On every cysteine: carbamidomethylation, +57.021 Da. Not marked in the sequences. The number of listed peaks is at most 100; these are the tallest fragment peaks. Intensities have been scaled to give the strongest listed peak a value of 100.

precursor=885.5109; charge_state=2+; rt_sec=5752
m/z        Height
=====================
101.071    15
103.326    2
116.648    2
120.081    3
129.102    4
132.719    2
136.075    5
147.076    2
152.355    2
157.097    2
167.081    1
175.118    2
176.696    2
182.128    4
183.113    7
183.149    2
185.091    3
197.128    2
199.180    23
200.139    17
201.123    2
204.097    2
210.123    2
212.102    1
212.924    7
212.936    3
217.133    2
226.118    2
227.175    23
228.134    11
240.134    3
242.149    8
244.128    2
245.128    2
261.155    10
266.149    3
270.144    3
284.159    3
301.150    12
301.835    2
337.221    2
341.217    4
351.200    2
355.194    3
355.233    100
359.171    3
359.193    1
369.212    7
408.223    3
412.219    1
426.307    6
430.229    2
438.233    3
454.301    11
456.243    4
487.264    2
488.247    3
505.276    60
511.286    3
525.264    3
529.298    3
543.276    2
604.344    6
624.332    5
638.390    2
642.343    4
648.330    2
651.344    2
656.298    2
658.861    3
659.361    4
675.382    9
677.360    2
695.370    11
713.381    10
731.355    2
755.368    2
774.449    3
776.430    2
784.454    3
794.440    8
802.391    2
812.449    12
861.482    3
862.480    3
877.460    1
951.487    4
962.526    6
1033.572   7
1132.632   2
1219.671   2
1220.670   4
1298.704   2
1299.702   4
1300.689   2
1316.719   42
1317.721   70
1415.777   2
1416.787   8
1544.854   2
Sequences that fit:
#1 LIQVPSVGTSVAIPFNK, firm
Elemental formula: C82H136N20O23
Calculated mass: 1769.0087 Da
Precursor mass error: -0.8 ppm
Intensity explained: 58%
Bonds covered: 9 of 16
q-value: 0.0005
Precursor neutral mass: 1769.007 Da
Explained peaks:
b3 355.23
y4 505.28
y13 1316.72
b2 227.18
a2 199.18
int QV-CO 200.14
imm. Q 101.07
b4 454.30
int QV 228.13
y2 261.16
int IQ 242.15
y10 1033.57
a4 426.31
int IQV 341.22
y13²⁺ iso1 659.36
y1-H2O 129.10
y13-NH3 1299.70
imm. F 120.08
int VPS 284.16
int VPS-H2O 266.15
int PS 185.09
y3 408.22
int PFN 359.17
y13²⁺ 658.86
y4-NH3 488.25
y11 1132.63
y13-H2O 1298.70
y14 1415.78
y12 1219.67
y4-H2O 487.26
b3-H2O 337.22
int VG 157.10
int PF-CO 217.13
b6 638.39
int PF 245.13
y2-NH3 244.13
int VP 197.13
int QVPS 412.22
int PS-H2O 167.08
int TSVA 359.19

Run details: enzyme=trypsin. Acquisition instrument: Q Exactive HF.